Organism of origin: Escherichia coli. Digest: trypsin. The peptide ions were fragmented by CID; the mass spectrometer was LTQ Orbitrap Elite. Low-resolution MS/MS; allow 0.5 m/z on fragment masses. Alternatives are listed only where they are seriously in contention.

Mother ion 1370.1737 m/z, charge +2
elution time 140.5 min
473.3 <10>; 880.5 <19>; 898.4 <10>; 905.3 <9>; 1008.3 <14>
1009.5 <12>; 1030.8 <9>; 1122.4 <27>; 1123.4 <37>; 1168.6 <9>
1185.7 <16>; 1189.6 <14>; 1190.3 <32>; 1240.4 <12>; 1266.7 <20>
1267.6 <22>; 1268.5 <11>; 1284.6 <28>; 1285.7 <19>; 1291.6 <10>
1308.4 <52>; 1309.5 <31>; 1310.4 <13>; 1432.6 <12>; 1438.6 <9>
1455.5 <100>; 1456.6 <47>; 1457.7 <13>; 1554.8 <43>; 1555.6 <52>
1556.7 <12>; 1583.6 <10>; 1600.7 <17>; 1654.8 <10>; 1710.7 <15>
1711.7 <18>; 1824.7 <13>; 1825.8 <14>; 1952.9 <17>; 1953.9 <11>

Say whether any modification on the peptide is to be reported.
Modifications to report: none.

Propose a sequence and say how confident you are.
#1 FITPDNVQNGVVFWNQYEDALNR (0.99)

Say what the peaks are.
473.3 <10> [y4+]; 880.5 <19> [y7+]; 898.4 <10> [b8-NH3+]; 905.3 <9> [?]; 1008.3 <14> [y8+]
1009.5 <12> [?]; 1030.8 <9> [?]; 1122.4 <27> [y9+]; 1123.4 <37> [?]; 1168.6 <9> [b11-NH3+]
1185.7 <16> [b11+]; 1189.6 <14> [y20++]; 1190.3 <32> [?]; 1240.4 <12> [y21++]; 1266.7 <20> [b12-H2O+]
1267.6 <22> [b12-NH3+]; 1268.5 <11> [b12-NH3+ 13C]; 1284.6 <28> [b12+]; 1285.7 <19> [b12+ 13C]; 1291.6 <10> [y10-NH3+]
1308.4 <52> [y10+]; 1309.5 <31> [y10+ 13C]; 1310.4 <13> [?]; 1432.6 <12> [?]; 1438.6 <9> [y11-NH3+]
1455.5 <100> [y11+]; 1456.6 <47> [y11+ 13C]; 1457.7 <13> [?]; 1554.8 <43> [y12+]; 1555.6 <52> [?]
1556.7 <12> [?]; 1583.6 <10> [?]; 1600.7 <17> [b14-NH3+]; 1654.8 <10> [?]; 1710.7 <15> [y14+]
1711.7 <18> [y14+ 13C]; 1824.7 <13> [y15+]; 1825.8 <14> [y15+ 13C]; 1952.9 <17> [y16+]; 1953.9 <11> [y16+ 13C]

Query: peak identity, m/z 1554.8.
m/z 1554.8 is identified as y12+, representing the last 12 residues (VFWNQYEDALNR), charge 1+.

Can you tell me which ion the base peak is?
m/z 1455.5 is due to y11+, that is, the last 11 residues (FWNQYEDALNR), charge 1+.